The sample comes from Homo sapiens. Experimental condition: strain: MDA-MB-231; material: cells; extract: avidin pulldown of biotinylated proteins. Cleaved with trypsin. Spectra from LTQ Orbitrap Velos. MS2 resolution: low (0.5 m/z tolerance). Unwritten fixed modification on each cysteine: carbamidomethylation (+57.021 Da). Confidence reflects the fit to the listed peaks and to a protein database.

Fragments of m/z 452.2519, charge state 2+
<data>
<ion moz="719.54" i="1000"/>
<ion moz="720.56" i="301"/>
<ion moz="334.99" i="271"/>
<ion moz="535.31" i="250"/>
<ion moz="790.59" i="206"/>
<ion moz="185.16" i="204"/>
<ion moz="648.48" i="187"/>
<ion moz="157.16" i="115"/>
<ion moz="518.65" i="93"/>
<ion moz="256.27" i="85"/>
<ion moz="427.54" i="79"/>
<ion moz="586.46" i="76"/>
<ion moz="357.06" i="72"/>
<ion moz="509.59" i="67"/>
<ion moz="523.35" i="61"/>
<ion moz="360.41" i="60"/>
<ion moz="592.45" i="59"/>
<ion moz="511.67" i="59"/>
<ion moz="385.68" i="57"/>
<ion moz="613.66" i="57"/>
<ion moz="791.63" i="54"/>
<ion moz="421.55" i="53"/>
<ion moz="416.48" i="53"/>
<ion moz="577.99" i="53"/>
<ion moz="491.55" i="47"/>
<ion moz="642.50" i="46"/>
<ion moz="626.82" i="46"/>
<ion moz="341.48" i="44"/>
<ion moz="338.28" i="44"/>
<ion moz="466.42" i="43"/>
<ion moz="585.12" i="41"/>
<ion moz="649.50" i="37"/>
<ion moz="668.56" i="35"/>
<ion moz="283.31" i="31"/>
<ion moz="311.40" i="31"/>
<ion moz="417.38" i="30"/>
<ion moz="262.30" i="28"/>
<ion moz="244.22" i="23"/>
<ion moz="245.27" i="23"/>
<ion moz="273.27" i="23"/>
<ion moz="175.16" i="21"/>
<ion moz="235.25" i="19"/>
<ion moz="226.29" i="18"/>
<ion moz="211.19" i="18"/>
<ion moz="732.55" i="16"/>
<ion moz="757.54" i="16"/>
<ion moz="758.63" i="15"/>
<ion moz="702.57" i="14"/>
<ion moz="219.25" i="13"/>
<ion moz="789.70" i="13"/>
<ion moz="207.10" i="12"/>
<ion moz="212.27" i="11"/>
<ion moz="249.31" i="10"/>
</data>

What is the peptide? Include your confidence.
LAALCLDK (confidence 0.99)

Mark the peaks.
719.54 [y6], 720.56 [y6 M+1], 535.31 [y4], 790.59 [y7], 185.16 [b2], 648.48 [y5], 157.16 [a2], 256.27 [b3], 360.41 [y6²⁺], 791.63 [y7 M+1], 642.50 [b6], 649.50 [y5 M+1], 262.30 [y2], 244.22 [y2-H2O], 757.54 [b7]

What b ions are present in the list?
b2, b3, b6 and b7.